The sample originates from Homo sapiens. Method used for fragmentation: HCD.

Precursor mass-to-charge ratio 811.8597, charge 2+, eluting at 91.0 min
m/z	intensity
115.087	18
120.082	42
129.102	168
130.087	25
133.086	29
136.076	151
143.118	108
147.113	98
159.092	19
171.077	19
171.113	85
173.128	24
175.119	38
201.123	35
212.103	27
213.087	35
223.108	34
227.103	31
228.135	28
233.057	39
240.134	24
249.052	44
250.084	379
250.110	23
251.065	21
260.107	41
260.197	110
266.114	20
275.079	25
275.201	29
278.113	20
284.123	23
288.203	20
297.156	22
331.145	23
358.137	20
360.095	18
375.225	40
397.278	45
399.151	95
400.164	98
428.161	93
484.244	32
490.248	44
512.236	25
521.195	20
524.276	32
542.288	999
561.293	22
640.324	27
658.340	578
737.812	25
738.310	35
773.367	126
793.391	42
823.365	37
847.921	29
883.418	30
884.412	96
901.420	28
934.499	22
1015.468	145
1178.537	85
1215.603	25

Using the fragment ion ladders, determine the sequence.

Precursor neutral mass is 1621.705 Da (m/z 811.8597, charge state 2+).

Reading the y ions from the C-terminus, with water plus a proton (19.018) as the start:
y1 147.113: +128.095 = K
y2 260.197: +113.084 = L/I
y3 375.225: +115.028 = D
y4 490.248: +115.023 = D
y5 561.293: +71.045 = A
y6 658.340: +97.047 = P
y7 773.367: +115.027 = D
y8 901.420: +128.053 = Q
y9 1015.468: +114.048 = N
y10 1178.537: +163.069 = Y
MH+ exceeds the last y ion by 444.18, corresponding to an unresolved gap

Together the steps give (444.18 Da)YNQDPADDLK, with each open stretch written as its mass. Each L may be isoleucine.

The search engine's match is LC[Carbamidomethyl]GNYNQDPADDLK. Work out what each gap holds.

- LC[Carbamidomethyl]GN: calculated 444.179, observed 444.18
Total: 1621.704 Da calculated, 1621.705 Da from the precursor.

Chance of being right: 95%
Ion assignments:
| m/z | ion |
|---|---|
| 147.113 | y1 |
| 260.197 | y2 |
| 375.225 | y3 |
| 490.248 | y4 |
| 561.293 | y5 |
| 658.340 | y6 |
| 773.367 | y7 |
| 901.420 | y8 |
| 1015.468 | y9 |
| 1178.537 | y10 |
| 331.145 | b3 |
| 129.102 | y1-H2O |
| 130.087 | y1-NH3 |
| 640.324 | y6-H2O |
| 883.418 | y8-H2O |
| 884.412 | y8-NH3 |
| 428.161 | b4-NH3 |
| 284.123 | DPA internal |
| 358.137 | NQD internal |
| 399.151 | DPAD internal |
| 512.236 | PADDL internal |
| 521.195 | YNQD internal |
| 136.076 | imm. Y |